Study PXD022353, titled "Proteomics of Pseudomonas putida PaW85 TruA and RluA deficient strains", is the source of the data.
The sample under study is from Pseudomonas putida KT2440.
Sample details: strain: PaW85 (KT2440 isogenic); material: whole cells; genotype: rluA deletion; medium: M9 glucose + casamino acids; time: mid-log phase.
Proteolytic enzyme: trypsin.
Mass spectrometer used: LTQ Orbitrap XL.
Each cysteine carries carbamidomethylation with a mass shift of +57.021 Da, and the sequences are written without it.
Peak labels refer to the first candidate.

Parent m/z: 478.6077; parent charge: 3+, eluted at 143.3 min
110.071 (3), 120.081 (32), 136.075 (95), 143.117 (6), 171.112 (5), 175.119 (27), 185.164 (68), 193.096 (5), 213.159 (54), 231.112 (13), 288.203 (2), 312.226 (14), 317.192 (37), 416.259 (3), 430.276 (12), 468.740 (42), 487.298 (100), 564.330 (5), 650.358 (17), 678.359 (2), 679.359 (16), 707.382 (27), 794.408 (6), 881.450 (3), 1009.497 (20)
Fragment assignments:
175.12,y1
317.19,y3
430.28,y4
487.30,y5
650.36,y6
707.38,y7
794.41,y8
881.45,y9
1009.50,y11
213.16,b2
312.23,b3
185.16,a2
143.12,int(IG-CO)
171.11,int(IG)
136.08,Imm-Y
Top hit: VLVIGASSGYGLAAR
Confidence: 0.99
Formula: C64H108N18O19 | Theoretical neutral mass: 1432.8038 Da | Cleavages seen: 11 of 14 | Organism: Pseudomonas putida | Precursor neutral mass: 1432.801 Da